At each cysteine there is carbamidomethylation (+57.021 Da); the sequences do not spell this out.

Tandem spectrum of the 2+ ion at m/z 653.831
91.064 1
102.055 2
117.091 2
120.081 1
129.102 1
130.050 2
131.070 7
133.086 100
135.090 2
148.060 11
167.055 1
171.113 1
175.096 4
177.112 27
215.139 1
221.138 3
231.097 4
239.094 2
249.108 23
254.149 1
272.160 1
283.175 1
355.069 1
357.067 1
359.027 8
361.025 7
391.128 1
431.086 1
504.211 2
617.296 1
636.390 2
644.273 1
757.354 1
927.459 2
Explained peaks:
y1 +E	148.060
y2 +T	249.108
b3 +GTI	272.160
y1-H2O	130.050
y2-H2O	231.097
b3-H2O	254.149
b7-H2O	644.273
b8-H2O	757.354
b10-H2O	927.459
GDM(ox)A internal	391.128
imm E	102.055
Proposed peptide: GTIGDM(ox)AILGITE
How sure: probable
Modified residues: oxidation on M6
Formula: C55H95N13O21S
Calculated monoisotopic mass: 1305.6486 Da
Bond coverage: 3 of 12
Protein: T-complex protein 1 subunit beta (CCT2, P78371)
Residues: 483-495
Observed mass: 1305.647 Da
Residues the ladder does not order: G1-I3, G4-I11

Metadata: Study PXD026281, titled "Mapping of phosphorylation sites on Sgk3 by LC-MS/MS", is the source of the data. This sample is of Homo sapiens origin. Experimental condition: strain: HEK 293T cells (expression host); material: purified recombinant Sgk3 protein; extract: GluC digest. The digesting enzyme was Glu-C. Measurements were performed with Q Exactive as the instrument. Where isotope peaks gave a fragment's charge, it was converted to its singly charged m/z.